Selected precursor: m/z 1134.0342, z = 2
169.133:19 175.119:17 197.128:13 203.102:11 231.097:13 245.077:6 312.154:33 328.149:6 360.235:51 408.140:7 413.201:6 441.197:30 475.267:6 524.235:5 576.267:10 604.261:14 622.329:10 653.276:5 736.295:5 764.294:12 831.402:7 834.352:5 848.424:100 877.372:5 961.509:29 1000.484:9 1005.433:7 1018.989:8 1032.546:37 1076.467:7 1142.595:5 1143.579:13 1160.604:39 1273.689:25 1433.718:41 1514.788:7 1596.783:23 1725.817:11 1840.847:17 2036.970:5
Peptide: TEPVDEYC[Carbamidomethyl]IQALPEFDGKR
Match confidence: near certain
Close rivals: none
Molecular formula: C99H151N25O34S | Precursor mass error: -1.7 ppm | Explained intensity: 91% | Species: Homo sapiens | Residues the ladder does not order: T1-E2, P13-E14, F15-D16, G17-K18
Ions assigned: [(169.133, "int(PV-28)"), (175.119, "y1"), (197.128, "int(PV)"), (203.102, "a2"), (231.097, "b2"), (245.077, "int(DE)"), (312.154, "int(PVD)"), (328.149, "b3"), (360.235, "y3"), (408.140, "int(DEY)"), (441.197, "int(EPVD)"), (524.235, "b5-18"), (604.261, "int(PVDEY)"), (622.329, "y5"), (653.276, "b6-18"), (764.294, "int(PVDEYC[Carbamidomethyl])"), (831.402, "y7-17"), (834.352, "b7"), (848.424, "y7"), (961.509, "y8"), (1018.989, "y17^2+"), (1032.546, "y9"), (1142.595, "y10-18"), (1143.579, "y10-17"), (1160.604, "y10"), (1273.689, "y11"), (1433.718, "y12"), (1596.783, "y13"), (1725.817, "y14"), (1840.847, "y15"), (2036.970, "y17")]

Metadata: Sample species: Homo sapiens. Fragmentation by HCD.